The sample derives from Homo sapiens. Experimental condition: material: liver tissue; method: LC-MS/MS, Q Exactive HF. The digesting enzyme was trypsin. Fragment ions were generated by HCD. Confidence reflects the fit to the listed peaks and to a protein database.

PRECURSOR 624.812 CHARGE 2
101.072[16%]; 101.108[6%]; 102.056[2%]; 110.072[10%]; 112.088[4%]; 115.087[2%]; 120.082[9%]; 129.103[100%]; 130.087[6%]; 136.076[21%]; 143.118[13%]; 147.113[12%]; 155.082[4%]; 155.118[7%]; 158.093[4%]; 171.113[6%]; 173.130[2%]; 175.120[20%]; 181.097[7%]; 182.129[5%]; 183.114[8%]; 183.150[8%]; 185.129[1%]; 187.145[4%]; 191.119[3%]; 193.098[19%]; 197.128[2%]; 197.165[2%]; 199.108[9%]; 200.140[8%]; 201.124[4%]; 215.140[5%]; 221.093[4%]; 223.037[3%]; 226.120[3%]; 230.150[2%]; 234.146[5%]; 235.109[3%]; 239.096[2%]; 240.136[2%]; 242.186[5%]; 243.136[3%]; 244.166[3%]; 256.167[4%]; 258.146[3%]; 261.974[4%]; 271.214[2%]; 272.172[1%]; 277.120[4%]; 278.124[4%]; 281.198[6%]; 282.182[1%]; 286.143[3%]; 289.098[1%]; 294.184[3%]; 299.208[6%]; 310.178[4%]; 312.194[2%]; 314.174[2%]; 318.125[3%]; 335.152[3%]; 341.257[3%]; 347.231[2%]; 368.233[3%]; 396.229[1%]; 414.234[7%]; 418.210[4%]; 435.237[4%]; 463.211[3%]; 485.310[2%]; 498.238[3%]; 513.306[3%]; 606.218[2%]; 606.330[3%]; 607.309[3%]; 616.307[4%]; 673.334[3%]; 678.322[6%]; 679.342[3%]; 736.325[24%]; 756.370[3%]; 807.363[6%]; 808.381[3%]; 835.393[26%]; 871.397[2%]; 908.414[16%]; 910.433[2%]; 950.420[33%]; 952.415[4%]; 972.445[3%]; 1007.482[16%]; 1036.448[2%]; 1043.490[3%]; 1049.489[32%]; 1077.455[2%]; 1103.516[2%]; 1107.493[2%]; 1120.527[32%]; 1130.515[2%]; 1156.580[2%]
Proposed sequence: KAVDVLC[+57.0215]QC[+57.0215]R (prob. 99%)
Mods: carbamidomethylation on C7 and carbamidomethylation on C9 | Elemental formula: C50H89N17O16S2 | Matched intensity: 38% | From protein: E3 ubiquitin-protein ligase ARIH1 (ARIH1, Q9Y4X5) | Protein positions: 460-469
Fragment matches: imm Q (101.072); a1 (101.108); imm R-NH3 (112.088); y1-NH3 (158.093); y1 (175.120); b2-H2O (182.129); b2-NH3 (183.114); b2 (200.140); a3 (271.214); b3-H2O (281.198); b3-NH3 (282.182); internal AVD (286.143); b3 (299.208); internal VDV (314.174); y2-NH3 (318.125); y2 (335.152); b4-H2O (396.229); b4 (414.234); y3 (463.211); a5 (485.310); b5 (513.306); y4-NH3 (606.218); precursor-NH3²⁺ (616.307); y5 (736.325); y6 (835.393); y7 (950.420); y8 (1049.489); y9 (1120.527)